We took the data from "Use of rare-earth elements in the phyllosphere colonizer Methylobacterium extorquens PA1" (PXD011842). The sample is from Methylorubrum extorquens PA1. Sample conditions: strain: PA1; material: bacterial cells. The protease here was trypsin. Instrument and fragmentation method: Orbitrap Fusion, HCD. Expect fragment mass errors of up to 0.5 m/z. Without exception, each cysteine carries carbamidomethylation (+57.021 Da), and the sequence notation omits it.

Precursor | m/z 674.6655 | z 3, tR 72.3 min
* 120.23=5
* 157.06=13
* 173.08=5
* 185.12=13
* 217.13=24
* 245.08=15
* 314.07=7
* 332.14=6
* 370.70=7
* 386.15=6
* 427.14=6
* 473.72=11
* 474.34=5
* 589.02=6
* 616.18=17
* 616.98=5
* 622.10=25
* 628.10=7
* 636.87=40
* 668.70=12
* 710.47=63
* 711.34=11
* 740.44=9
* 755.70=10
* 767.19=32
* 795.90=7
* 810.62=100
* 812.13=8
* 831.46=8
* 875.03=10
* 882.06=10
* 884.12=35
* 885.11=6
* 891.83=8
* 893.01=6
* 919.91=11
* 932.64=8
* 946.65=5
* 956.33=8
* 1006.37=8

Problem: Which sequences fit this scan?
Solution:
#1 ASPFSIFPNDAFGREPNR, probability 99%

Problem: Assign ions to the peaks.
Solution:
120.23 F immonium
157.06 y1-H2O
386.15 y3
473.72 y8²⁺
616.18 y16-H2O³⁺
622.10 y16³⁺
636.87 y11²⁺
668.70 parent-H2O³⁺
710.47 y12²⁺
767.19 y13²⁺
810.62 y14²⁺
875.03 y15-H2O²⁺
884.12 y15²⁺
932.64 y16²⁺
946.65 y8

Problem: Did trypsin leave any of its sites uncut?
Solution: The number of missed sites is 1: after R14.